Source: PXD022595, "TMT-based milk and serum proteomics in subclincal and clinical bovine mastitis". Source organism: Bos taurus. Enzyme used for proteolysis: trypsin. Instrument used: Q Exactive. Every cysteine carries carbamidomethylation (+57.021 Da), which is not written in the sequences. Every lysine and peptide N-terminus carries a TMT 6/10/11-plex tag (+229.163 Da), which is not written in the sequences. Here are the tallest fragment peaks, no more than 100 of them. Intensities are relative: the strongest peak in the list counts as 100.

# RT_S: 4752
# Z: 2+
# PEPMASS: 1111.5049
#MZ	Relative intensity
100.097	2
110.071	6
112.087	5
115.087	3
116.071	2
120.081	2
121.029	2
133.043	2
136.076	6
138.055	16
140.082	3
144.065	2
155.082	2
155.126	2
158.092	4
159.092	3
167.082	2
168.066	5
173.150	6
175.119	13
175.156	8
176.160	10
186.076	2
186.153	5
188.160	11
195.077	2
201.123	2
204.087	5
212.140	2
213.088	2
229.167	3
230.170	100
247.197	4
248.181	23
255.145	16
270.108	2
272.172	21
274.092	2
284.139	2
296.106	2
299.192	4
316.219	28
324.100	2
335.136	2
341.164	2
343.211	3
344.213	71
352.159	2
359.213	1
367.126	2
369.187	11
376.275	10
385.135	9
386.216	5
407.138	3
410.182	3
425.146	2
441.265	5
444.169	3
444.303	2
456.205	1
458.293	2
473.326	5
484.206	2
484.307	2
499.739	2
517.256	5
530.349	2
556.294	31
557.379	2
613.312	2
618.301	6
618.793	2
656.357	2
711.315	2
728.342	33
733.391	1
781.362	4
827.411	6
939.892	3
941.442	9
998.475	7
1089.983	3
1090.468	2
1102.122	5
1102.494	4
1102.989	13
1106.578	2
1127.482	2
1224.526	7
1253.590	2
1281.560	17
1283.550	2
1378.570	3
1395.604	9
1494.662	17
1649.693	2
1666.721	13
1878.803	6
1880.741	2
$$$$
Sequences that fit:
1) NPDGDVNGPWCYTMNPR	very high, 99%
Modifications: only the fixed ones | Formula: C92[13C]4H141N26[15N]O30S2 | Precursor mass error: +3.1 ppm | Explained intensity: 73% | Cleavages seen: 15 of 16 | Protein match: Plasminogen (PLG, P06868) | Residues: 537-553 | Protein's organism: Bos taurus
Fragment ions: 112.087 [Imm-R-NH3]; 133.043 [Imm-C(cam)]; 136.076 [Imm-Y]; 155.082 [int. GP]; 158.092 [y1-NH3]; 159.092 [Imm-W]; 175.119 [y1]; 213.088 [int. PD]; 230.170 [cleaved tag]; 255.145 [y2-NH3]; 270.108 [int. PDG]; 272.172 [y2]; 284.139 [int. PW]; 296.106 [int. CY-CO]; 316.219 [a1]; 324.100 [int. CY]; 341.164 [int. GPW]; 344.213 [b1]; 369.187 [y3-NH3]; 385.135 [int. PDGD]; 386.216 [y3]; 407.138 [int. CYT-H2O]; 425.146 [int. CYT]; 441.265 [b2]; 444.169 [int. PWC]; 484.206 [int. PDGDV]; 517.256 [y4]; 556.294 [b3]; 613.312 [b4]; 618.301 [y5]; 711.315 [b5-NH3]; 728.342 [b5]; 781.362 [y6]; 827.411 [b6]; 939.892 [y16(2+)]; 941.442 [b7]; 998.475 [b8]; 1102.494 [prec-H2O(2+)]; 1102.989 [prec-NH3(2+)]; 1127.482 [y8]; 1224.526 [y9]; 1281.560 [y10]; 1378.570 [y11-NH3]; 1395.604 [y11]; 1494.662 [y12]; 1649.693 [y14-NH3]; 1666.721 [y14]; 1878.803 [y16]